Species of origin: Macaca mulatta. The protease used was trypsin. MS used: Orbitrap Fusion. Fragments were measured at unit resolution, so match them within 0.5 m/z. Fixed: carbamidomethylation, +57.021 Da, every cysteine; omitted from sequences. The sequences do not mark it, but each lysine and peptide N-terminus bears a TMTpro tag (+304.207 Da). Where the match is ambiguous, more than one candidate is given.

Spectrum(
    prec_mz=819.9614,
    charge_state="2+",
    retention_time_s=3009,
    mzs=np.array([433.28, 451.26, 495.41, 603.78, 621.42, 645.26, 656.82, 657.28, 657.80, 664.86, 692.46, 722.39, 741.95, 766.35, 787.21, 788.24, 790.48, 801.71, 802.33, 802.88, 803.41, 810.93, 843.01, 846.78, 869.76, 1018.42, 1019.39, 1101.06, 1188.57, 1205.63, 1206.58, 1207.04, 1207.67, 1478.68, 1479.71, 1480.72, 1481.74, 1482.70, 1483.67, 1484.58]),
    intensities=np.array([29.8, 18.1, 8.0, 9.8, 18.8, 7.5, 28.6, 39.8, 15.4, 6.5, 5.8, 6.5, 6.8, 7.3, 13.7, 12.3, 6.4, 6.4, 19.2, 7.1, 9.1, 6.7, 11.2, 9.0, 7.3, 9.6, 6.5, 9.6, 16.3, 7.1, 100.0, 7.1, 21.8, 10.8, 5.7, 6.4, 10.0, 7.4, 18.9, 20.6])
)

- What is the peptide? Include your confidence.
  QPCEQAGLK (98%)

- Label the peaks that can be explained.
  * 433.28 = b1+
* 451.26 = y1+
* 603.78 = y8++
* 621.42 = y3+
* 692.46 = y4+
* 802.33 = b4-NH3+
* 810.93 = precursor-H2O++
* 1018.42 = b6+
* 1019.39 = b6+ isotope
* 1188.57 = b8+
* 1206.58 = y8+

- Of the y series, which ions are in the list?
  y1, y3, y4 and y8.

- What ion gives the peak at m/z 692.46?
  That peak, m/z 692.46, is y4+: the last 4 residues (AGLK), charge 1+.

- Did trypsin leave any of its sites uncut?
  Zero.